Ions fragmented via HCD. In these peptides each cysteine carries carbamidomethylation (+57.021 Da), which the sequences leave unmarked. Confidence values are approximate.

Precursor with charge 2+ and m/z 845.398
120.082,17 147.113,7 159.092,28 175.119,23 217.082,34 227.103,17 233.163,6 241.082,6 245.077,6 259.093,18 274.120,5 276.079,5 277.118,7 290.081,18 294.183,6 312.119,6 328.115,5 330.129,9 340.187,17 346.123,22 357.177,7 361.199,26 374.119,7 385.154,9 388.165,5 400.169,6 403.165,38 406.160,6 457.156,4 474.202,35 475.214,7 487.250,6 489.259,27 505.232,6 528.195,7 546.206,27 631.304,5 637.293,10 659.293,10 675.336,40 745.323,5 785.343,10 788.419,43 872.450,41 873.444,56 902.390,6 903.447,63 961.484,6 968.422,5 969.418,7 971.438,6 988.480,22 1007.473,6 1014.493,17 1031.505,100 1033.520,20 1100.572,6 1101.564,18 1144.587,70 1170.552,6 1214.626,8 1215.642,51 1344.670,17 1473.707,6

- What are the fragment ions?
  y7+ (1031.505) | y8+ (1144.587) | y6+ (903.447) | y9+ (1215.642) | y5+ (788.419) | y4+ (675.336) | b2+ (217.082) | immonium W (159.092) | y3+ (489.259) | b5+ (546.206) | y2+ (361.199) | y1+ (175.119) | b3+ (346.123) | int. Q(deam)E (259.093) | y10+ (1344.670) | y7-NH3+ (1014.493) | b6+ (659.293) | int. Q(deam)EA (330.129) | b5-H2O+ (528.195) | int. IQD (357.177) | int. DQ(deam)E (374.119) | int. Q(deam)EA-H2O (312.119) | int. DQ(deam) (245.077) | y11+ (1473.707) | int. Q(deam)E-H2O (241.082) | b3-H2O+ (328.115) | b4-H2O+ (457.156)

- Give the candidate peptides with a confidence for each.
  TDQ(deam)EAIQDLWQWR
Match confidence: confident, 99%
Other possibilities: none

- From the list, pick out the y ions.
  y1, y2, y3, y4, y5, y6, y7, y8, y9, y10 and y11.

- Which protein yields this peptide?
  Nucleophosmin (NPM1, P06748), residues 279 to 291.